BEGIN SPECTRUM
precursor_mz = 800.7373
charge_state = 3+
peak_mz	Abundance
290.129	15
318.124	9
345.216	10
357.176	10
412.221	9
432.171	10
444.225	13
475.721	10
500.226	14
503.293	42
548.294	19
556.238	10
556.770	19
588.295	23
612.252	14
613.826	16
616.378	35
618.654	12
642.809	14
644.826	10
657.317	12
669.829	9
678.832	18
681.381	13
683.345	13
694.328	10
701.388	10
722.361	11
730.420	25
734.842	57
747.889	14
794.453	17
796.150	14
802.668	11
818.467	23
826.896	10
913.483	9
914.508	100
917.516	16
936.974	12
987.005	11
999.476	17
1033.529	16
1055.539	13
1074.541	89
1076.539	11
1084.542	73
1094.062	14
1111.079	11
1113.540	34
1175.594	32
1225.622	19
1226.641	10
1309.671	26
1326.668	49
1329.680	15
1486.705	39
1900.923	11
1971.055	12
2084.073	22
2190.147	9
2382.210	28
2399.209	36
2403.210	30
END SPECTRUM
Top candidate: MWNPHLGYILTC(+57.02)PSNLGTGLR (prob. 0.99)
Elemental formula: C107H166N30O29S2
Mass error: +0.9 ppm
Matched intensity: 49%
Bonds covered: 11 of 20
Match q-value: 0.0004
Protein match: Creatine kinase B-type (CKB, P12277)
Location: 272-292
Protein's organism: Homo sapiens
Neutral mass: 2399.190 Da
Specificity: one end was not made by the enzyme
Labelled peaks: y9 = 914.508; y10 = 1074.541; b12-H2O++ = 734.842; b11 = 1326.668; y5 = 503.293; b12 = 1486.705; y6 = 616.378; b20++ = 1113.540; y11 = 1175.594; y7 = 730.420; y11++ = 588.295; b10 = 1225.622; b9++ = 556.770; y19-NH3++ = 1033.529; a2 = 290.129; b8++ = 500.226; b14-H2O++ = 826.896; y13++ = 701.388; b3 = 432.171; b2 = 318.124; internal PSNL = 412.221

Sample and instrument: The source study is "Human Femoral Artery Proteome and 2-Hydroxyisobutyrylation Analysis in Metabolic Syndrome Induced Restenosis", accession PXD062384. The sample comes from Homo sapiens. Protease used: trypsin. The mass spectrometer used for acquisition was timsTOF Pro. Fragment m/z values are singly charged equivalents where a charge could be assigned, and as recorded otherwise.